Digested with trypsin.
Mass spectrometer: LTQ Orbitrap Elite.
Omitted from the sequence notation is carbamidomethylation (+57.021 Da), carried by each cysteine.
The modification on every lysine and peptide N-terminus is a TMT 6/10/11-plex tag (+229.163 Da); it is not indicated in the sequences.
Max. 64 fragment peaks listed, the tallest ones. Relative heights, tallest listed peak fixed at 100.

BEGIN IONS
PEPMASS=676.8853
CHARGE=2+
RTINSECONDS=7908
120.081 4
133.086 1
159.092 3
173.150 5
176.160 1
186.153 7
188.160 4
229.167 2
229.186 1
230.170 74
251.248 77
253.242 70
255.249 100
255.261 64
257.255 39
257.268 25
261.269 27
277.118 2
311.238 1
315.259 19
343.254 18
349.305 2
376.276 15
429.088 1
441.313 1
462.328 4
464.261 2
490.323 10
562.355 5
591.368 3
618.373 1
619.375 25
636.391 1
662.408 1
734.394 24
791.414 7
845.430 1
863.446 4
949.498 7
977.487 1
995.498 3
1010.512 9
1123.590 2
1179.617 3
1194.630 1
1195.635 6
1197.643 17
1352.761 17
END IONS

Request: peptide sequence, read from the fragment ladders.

The precursor ion (m/z 676.8853, charge 2+) has a neutral mass of 1351.756 Da.

y series, read from the C-terminus, beginning at water plus a proton (19.018):
y1 376.276: +357.258 = K(+229.16)
y2 562.355: +186.079 = W
y? 863.446: +301.091 = a gap (could be D + W, in either order)
y? 1010.512: +147.066 = F
MH+ - last y ion: 342.25 = L/I with the terminal +229.16

Starting from a proton (1.007), the b series reads from the N-terminus:
b1 343.254: +342.247 = L/I with the terminal +229.16
b2 490.323: +147.069 = F
b4 734.394: +244.071 = a gap (could be D + E, or M(+15.99) + P, in either order)
b5 791.414: +57.020 = G
b6 977.487: +186.073 = W
Taking water and the last b ion from MH+ leaves 357.27 = K(+229.16)

Reading, N- to C-terminus: LF[gap 244.071]GWK (unresolved stretches are given as masses). Mass does not tell L from I, so L stands for either.

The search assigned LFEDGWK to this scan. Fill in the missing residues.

- ED: calculated 244.070, observed 244.071
Total: 1351.754 Da calculated, 1351.756 Da from the precursor.

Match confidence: 99%
Labelled peaks:
Imm-F	120.08
Imm-W	159.09
whole tag	230.17
a1	315.26
b1	343.25
y1	376.28
a2	462.33
b2	490.32
y2	562.36
a3	591.37
b4	734.39
b5	791.41
y5-H2O	845.43
y5	863.45
a6	949.50
b6	977.49
y6	1010.51
precursor	1352.76